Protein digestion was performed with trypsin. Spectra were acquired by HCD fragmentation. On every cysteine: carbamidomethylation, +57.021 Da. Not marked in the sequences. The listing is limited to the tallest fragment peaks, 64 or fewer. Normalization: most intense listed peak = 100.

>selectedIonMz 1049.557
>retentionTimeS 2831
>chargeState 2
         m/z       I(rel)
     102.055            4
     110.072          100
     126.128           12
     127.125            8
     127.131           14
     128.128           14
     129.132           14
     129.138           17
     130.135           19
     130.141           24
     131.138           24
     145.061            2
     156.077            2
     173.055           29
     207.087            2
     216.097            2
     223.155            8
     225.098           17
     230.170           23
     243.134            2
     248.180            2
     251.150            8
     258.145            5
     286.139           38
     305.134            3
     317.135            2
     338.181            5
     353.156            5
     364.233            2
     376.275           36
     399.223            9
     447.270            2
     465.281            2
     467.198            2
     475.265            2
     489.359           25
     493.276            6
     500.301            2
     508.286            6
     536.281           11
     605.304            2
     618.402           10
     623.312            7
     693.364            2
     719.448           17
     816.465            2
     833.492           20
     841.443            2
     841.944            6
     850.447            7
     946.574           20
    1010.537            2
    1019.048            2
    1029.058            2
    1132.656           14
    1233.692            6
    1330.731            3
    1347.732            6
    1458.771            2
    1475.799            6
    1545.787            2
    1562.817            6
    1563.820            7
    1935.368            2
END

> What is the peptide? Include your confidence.
* (+43.01)-ELLHSQNTWLNTELKTK | 90%

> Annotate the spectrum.
102.055 [imm(E)], 110.072 [imm(H)], 145.061 [a1], 173.055 [b1], 207.087 [int HS-18], 216.097 [int SQ], 223.155 [int LH-28], 225.098 [int HS], 243.134 [int EL], 251.150 [int LH], 258.145 [a2], 286.139 [b2], 338.181 [int LHS], 353.156 [int HSQ], 364.233 [int LLH], 399.223 [b3], 467.198 [int HSQN], 508.286 [a4], 536.281 [b4], 605.304 [b5-18], 623.312 [b5], 841.443 [y14-18^2], 841.944 [y14-17^2], 850.447 [y14^2], 946.574 [y8], 1132.656 [y9], 1233.692 [y10], 1347.732 [y11], 1458.771 [y12-17], 1475.799 [y12], 1545.787 [y13-17], 1562.817 [y13], 1563.820 [y13 isotope]

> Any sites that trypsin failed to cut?
1 skipped, after K15.

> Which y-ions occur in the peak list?
y8, y9, y10, y11, y12, y13 and y14.

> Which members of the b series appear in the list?
b1, b2, b3, b4 and b5.